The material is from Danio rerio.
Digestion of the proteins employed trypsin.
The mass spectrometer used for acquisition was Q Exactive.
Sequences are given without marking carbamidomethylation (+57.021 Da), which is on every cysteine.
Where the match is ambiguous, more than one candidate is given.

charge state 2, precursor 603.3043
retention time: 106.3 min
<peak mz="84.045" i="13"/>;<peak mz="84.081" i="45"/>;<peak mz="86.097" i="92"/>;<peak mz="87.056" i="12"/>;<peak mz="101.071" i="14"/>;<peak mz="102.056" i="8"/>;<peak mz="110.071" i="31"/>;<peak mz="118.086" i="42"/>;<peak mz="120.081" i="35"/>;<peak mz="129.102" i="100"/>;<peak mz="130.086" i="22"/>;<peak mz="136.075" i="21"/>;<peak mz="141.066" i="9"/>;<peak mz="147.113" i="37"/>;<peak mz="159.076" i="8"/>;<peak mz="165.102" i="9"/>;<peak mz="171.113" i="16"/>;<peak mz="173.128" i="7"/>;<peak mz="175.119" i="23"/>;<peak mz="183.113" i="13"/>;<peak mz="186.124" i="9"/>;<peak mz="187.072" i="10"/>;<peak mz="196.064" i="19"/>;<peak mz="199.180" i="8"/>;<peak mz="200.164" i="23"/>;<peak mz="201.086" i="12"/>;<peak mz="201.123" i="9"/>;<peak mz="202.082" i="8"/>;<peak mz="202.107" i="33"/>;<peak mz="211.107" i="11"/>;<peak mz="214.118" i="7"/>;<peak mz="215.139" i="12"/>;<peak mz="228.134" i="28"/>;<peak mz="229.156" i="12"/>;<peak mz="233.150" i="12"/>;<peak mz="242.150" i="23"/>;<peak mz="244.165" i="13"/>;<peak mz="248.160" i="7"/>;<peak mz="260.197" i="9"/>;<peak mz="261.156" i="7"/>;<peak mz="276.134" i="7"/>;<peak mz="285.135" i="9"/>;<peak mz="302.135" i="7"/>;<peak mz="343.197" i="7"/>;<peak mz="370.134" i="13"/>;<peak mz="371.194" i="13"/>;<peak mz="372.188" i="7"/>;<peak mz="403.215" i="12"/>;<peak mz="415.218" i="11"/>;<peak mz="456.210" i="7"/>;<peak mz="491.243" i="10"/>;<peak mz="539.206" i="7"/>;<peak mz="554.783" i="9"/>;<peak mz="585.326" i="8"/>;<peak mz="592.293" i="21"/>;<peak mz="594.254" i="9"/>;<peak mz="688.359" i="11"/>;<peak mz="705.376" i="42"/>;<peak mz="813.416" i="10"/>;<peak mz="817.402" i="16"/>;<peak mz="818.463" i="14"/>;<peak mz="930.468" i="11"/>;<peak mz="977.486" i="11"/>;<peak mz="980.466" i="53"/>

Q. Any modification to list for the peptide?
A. Negative.

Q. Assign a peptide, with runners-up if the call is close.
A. ADNSILTDQTK - high

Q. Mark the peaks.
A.
84.05 → Imm-Q-NH3
84.08 → Imm-K-NH3
86.10 → Imm-L/I
87.06 → Imm-N
101.07 → Imm-Q
129.10 → y1-H2O
130.09 → y1-NH3
147.11 → y1
159.08 → a2
187.07 → b2
248.16 → y2
370.13 → b4-H2O
491.24 → y4
592.29 → y5
705.38 → y6
818.46 → y7

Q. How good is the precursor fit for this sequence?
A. The calculated value is m/z 603.3040, and the resulting error is +0.4 ppm.